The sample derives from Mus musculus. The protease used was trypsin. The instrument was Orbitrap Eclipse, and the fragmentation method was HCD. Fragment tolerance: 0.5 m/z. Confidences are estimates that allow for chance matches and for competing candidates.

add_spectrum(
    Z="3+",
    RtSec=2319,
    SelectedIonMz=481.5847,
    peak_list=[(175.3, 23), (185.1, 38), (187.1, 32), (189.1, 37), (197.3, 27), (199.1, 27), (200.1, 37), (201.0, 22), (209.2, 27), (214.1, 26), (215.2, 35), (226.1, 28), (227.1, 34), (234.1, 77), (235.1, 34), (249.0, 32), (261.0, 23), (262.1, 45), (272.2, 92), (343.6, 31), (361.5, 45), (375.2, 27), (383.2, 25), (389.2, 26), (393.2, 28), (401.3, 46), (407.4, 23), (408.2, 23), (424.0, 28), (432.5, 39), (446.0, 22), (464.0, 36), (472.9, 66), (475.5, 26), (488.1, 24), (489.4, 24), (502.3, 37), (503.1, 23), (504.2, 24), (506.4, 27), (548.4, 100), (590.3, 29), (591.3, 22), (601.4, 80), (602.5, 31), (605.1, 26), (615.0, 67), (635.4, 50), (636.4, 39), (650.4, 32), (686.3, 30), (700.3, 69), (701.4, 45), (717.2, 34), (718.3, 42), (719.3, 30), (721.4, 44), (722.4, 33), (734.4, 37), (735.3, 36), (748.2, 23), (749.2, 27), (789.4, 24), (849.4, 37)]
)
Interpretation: ALAHISGASSFEPR
Estimated confidence: 0.99
Mods: none
Formula: C63H99N19O20
Monoisotopic mass: 1441.7314 Da
Mass error: +0.6 ppm
Matched intensity: 28%
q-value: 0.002
Precursor neutral mass: 1441.732 Da
Termini: one end was not made by the enzyme
Order taken from the database: A3-H4, S6-G7, P13-R14
Interpreted peaks:
m/z 272.2: y2
m/z 401.3: y3
m/z 548.4: y4
m/z 635.4: y5
m/z 722.4: y6
m/z 686.3: y13 2+
m/z 185.1: b2
m/z 393.2: b4
m/z 197.3: b4 2+
m/z 506.4: b5
m/z 650.4: b7
m/z 721.4: b8
m/z 361.5: b8 2+
m/z 383.2: y3-H2O
m/z 375.2: b4-H2O